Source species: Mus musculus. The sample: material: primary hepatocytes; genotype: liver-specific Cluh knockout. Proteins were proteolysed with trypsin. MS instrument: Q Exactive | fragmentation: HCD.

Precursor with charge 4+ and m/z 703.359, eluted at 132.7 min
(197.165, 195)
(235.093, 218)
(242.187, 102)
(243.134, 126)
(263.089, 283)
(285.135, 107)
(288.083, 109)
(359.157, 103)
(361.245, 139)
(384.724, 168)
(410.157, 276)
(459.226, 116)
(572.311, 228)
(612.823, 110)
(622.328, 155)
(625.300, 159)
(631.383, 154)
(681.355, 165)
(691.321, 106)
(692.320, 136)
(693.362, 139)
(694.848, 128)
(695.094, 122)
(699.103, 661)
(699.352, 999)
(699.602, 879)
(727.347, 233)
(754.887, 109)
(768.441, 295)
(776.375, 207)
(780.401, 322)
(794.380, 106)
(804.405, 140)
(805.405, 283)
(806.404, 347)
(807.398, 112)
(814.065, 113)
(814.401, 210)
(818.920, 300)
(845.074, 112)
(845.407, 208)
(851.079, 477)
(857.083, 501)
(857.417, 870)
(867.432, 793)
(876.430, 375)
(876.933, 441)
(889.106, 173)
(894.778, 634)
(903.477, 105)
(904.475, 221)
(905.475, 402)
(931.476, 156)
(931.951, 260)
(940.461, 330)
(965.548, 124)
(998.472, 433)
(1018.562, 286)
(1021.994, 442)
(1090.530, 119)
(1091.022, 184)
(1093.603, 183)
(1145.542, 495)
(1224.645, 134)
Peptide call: KIELFHYQDGAFHMQYDRAVTLK
Confidence: 99%
Also possible: none found
Formula: C129H192N34O35S
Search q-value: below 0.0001
Precursor neutral mass: 2809.407 Da
Ion assignments: 699.35: prec-NH3 4+ 13C; 699.60: prec-NH3 4+ 13C2; 857.42: y21 3+ 13C; 867.43: y15-H2O 2+; 699.10: prec-NH3 4+; 894.78: y22 3+; 857.08: y21 3+; 851.08: b21 3+; 1021.99: y17 2+; 876.93: y15 2+ 13C; 876.43: y15 2+; 940.46: y16 2+; 818.92: y14 2+; 768.44: b6; 931.95: y16-NH3 2+; 727.35: y18 3+; 814.40: y20 3+ 13C; 776.38: y19 3+; 1091.02: y18 2+ 13C; 1093.60: y9; 384.72: b6 2+; 681.36: y11 2+; 631.38: b5; 361.25: y3; 1224.65: y10; 243.13: IE internal; 965.55: y8; 1090.53: y18 2+; 814.07: y20 3+; 612.82: y10 2+; 754.89: y12 2+; 285.14: FH internal; 242.19: b2